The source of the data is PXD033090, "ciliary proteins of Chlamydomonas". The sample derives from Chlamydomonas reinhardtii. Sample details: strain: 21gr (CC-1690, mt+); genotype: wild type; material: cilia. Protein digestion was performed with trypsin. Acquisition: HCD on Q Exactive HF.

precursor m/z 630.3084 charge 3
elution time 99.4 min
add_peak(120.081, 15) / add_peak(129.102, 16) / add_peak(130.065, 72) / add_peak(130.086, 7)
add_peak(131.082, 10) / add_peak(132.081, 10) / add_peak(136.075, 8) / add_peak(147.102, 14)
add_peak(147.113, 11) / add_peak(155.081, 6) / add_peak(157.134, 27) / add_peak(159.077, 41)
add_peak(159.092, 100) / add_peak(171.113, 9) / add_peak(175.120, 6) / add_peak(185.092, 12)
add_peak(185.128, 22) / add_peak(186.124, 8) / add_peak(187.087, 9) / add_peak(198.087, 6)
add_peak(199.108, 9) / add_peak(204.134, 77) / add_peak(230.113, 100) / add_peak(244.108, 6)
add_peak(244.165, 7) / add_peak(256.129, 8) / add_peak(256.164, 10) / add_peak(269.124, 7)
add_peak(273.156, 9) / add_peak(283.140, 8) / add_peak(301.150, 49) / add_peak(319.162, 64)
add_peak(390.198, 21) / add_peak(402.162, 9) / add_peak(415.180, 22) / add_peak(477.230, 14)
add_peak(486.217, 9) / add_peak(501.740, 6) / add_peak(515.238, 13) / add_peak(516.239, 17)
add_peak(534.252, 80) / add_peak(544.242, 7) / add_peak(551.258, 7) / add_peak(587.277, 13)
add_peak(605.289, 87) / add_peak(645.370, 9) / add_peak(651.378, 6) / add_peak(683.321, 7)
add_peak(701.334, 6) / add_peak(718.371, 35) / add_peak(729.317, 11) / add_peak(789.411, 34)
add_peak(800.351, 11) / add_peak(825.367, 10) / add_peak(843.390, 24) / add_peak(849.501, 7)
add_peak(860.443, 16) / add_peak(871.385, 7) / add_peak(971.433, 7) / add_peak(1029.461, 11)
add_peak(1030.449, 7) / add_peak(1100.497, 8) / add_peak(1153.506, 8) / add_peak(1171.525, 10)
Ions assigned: immonium W 159.09 | b3 230.11 | y7 605.29 | y6 534.25 | y2 204.13 | y3 319.16 | b4 301.15 | b2 159.08 | y8 718.37 | y9 789.41 | int AL-CO 157.13 | b10 843.39 | int AL 185.13 | int PTTD 415.18 | y4 390.20 | y6-H2O 516.24 | y10 860.44 | y1-H2O 129.10 | y5 477.23 | y7-H2O 587.28 | y1 147.11 | b11 1029.46 | b10-H2O 825.37 | int AAL 256.16 | a2 131.08 | y4-NH3++ 187.09 | a4 273.16 | int PTTDA 486.22 | int PT 199.11 | int PT-CO 171.11 | b4-H2O 283.14 | y2-H2O 186.12 | b12 1100.50 | y1-NH3 130.09 | int GW 244.11
Top hit: TGAAPTTDAGWAALAGSAN[Deamidated]GK, probability 0.99
Modifications: deamidation on N19
Molecular formula: C80H125N23O30
Mass error: +3.8 ppm
Backbone bonds with an ion: 14 of 20
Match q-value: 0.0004
Measured neutral mass: 1887.903 Da
Order taken from the database: T1-G2, P5-G10